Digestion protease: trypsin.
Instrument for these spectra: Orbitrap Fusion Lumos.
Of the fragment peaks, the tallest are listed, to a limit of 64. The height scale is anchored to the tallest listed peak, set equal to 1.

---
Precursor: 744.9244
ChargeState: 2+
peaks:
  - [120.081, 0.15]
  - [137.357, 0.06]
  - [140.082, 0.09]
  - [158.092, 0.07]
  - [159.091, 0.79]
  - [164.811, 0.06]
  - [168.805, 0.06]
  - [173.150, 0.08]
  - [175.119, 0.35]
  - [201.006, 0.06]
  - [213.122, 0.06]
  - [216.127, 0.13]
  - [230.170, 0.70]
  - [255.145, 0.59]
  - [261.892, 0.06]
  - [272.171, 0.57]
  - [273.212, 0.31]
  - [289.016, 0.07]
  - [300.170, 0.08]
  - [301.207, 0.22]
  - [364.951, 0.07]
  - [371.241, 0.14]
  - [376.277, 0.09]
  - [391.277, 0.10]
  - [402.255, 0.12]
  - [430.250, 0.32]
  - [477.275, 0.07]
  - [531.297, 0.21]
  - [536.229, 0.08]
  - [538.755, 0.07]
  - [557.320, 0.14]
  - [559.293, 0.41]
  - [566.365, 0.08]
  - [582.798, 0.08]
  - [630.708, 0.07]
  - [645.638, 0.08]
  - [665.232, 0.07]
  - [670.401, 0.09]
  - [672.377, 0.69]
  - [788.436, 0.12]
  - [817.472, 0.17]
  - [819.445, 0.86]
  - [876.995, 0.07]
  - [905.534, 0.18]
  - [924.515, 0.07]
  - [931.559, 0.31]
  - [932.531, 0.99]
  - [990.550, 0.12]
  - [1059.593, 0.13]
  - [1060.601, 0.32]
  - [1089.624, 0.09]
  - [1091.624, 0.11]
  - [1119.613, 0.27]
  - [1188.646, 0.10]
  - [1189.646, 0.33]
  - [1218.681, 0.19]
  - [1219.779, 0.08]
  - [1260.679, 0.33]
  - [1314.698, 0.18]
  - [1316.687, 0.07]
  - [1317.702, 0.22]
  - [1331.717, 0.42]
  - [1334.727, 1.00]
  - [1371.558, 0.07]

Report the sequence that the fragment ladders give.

The precursor has m/z 744.9244 and charge 2+, which gives a neutral mass of 1487.834 Da.

The y ladder begins at 19.018 (water plus a proton) and is read from the C-terminus:
y1 175.119: +156.101 = R
y2 272.171: +97.052 = P
y3 371.241: +99.070 = V
y4 557.320: +186.079 = W
y5 670.401: +113.081 = L/I
y6 817.472: +147.071 = F
y8 1059.593: +242.121 = perhaps E + L/I, or N + Q (order unknown)
y9 1188.646: +129.053 = E
Intact peptide (MH+) less the final y ion: 300.20 = A with the terminal +229.16

The b-ion series, read from the N-terminus, with a start of 1.007 (one proton):
b1 301.207: +300.200 = A with the terminal +229.16
b2 430.250: +129.043 = E
b3 559.293: +129.043 = E
b4 672.377: +113.084 = L/I
b5 819.445: +147.068 = F
b6 932.531: +113.086 = L/I

The matching peptide is (tmt)-AEELFLWVPR; 1487.834 Da is its calculated mass. The masses do not tell L from I, so that choice is not read from the ladders.

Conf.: very strong
Annotation: 120.081: imm(F) | 158.092: y1-NH3 | 159.091: imm(W) | 175.119: y1 | 230.170: whole tag | 255.145: y2-NH3 | 272.171: y2 | 273.212: a1 | 300.170: internal LW | 301.207: b1 | 371.241: y3 | 402.255: a2 | 430.250: b2 | 531.297: a3 | 557.320: y4 | 559.293: b3 | 670.401: y5 | 672.377: b4 | 817.472: y6 | 819.445: b5 | 932.531: b6 | 1059.593: y8 | 1188.646: y9